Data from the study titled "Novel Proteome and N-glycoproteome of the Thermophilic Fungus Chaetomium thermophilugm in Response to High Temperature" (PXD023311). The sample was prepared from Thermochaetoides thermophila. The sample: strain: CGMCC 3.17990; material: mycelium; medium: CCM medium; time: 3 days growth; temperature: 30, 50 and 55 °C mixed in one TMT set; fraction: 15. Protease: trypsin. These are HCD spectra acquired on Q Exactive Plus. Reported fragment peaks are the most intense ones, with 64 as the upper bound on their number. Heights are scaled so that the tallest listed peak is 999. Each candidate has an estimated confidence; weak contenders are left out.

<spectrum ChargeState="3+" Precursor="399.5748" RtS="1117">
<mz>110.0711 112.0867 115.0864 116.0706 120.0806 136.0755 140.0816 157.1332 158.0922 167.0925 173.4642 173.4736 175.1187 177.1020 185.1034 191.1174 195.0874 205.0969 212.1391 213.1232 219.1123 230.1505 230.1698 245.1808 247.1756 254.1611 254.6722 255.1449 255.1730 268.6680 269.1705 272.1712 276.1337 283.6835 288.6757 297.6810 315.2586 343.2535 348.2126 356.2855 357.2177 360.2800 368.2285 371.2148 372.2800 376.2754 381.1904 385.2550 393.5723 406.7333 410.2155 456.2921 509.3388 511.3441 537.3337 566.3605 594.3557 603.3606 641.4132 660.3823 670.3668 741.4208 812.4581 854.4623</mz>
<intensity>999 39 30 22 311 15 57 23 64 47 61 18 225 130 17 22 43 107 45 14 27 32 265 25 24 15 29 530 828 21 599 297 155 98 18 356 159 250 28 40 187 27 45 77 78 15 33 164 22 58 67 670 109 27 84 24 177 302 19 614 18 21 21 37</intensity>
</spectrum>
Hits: {"(tmt)-IGHGFALPR": "confident"}
PTMs: a TMT 6/10/11-plex tag on the N-terminus
Theoretical neutral mass: 1195.7029 Da
Error: -0.2 ppm
Share of listed intensity explained: 80%
Cleavages seen: 7 of 8
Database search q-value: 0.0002
Organism: Chaetomium thermophilum
Neutral mass: 1195.703 Da
Interpreted peaks: imm H at 110.07, y4 at 456.29, y6 at 660.38, b3++ at 269.17, y2-NH3 at 255.14, b4++ at 297.68, imm F at 120.08, y5 at 603.36, y2 at 272.17, tag ion at 230.17, b1 at 343.25, y1 at 175.12, b4 at 594.36, y3 at 385.26, a1 at 315.26, int. GFA at 276.13, int. GF-CO at 177.10, a3 at 509.34, int. GF at 205.10, b3 at 537.33, a2 at 372.28, b5++ at 371.21, y1-NH3 at 158.09, b6++ at 406.73, int. GH-CO at 167.09, y3-NH3 at 368.23, int. GH at 195.09, imm R-NH3 at 112.09, y8 at 854.46, int. FA at 219.11, a4 at 566.36, int. FA-CO at 191.12, precursor-H2O+++ at 393.57, b6 at 812.46, b5 at 741.42, b4-H2O++ at 288.68, y2-H2O at 254.16